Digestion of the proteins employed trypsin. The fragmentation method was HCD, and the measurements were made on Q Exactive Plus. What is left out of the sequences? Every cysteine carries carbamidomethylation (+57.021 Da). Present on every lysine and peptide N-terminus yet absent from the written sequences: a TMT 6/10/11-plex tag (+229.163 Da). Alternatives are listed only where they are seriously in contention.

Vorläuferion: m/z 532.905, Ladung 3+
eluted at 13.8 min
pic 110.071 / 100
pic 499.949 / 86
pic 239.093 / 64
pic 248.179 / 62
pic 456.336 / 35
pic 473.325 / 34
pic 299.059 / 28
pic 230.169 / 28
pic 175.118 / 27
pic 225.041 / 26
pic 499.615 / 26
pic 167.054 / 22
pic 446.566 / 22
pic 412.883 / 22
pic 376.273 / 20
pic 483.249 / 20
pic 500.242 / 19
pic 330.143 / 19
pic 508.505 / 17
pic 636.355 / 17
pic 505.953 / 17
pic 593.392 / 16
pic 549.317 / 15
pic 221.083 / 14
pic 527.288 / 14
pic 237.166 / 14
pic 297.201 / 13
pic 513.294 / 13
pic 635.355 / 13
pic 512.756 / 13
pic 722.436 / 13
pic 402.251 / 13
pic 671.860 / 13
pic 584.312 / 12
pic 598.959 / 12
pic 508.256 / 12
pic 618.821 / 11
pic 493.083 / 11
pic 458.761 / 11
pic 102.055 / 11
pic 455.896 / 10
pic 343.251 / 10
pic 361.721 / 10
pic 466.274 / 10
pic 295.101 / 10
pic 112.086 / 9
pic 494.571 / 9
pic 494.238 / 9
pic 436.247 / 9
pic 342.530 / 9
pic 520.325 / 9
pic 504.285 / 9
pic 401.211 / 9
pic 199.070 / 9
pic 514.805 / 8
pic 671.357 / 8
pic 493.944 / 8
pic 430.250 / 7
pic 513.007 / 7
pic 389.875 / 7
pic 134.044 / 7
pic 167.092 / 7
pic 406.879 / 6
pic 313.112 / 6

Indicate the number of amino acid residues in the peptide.
It contains 11 residues.

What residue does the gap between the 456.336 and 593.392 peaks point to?
Gap: 137.056 | Match: histidine (H) | Residue mass: 137.059

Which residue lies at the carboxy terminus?
D (aspartate).

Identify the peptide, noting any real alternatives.
LLHEHGHNS(ph)ED, confident, 99%

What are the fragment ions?
immonium E = 102.055, immonium H = 110.071, y1 = 134.044, whole tag = 230.169, b3(2+) = 297.201, b1 = 343.251, b4(2+) = 361.721, b5(2+) = 430.250, b2 = 456.336, b6(2+) = 458.761, prec-H3PO4(3+) = 500.242, b7(2+) = 527.288, b8(2+) = 584.312, b3 = 593.392, b9-H3PO4(2+) = 618.821, b4 = 722.436

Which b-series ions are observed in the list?
b1, b2, b3, b4, b5, b6, b7 and b8.

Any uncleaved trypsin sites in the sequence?
None were missed.

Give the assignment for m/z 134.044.
What appears at m/z 134.044 is y1, namely the last residue (D), charge 1+.